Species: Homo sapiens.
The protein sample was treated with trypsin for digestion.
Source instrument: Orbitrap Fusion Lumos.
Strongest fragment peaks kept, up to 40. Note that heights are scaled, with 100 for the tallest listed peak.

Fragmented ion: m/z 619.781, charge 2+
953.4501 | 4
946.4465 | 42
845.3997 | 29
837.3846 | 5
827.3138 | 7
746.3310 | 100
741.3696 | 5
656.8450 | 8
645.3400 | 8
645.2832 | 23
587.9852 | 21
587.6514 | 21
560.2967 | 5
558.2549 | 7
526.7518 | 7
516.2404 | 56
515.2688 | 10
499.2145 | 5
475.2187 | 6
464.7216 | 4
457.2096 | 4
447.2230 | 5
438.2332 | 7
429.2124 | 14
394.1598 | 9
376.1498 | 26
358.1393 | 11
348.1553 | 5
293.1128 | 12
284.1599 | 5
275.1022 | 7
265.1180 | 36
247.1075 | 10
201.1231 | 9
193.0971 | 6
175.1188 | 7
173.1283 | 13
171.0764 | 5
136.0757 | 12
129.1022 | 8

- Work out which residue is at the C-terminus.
  Aspartate (D)

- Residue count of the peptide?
  It has 10 residues.

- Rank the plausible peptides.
  EYTVTEPERD (prob. 99%)

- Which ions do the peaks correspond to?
  immonium Y	136.0757
int TV-28	173.1283
int TV	201.1231
a2	265.1180
b2-18	275.1022
b2	293.1128
b3-18	376.1498
b3	394.1598
y8-18^2+	464.7216
b4-18	475.2187
y4-17	499.2145
y4	516.2404
y5	645.2832
y6	746.3310
y7	845.3997
y8	946.4465

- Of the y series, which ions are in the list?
  y4, y5, y6, y7 and y8.

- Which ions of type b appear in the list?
  b2 and b3.

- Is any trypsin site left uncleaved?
  Count: 1. Location: after R9.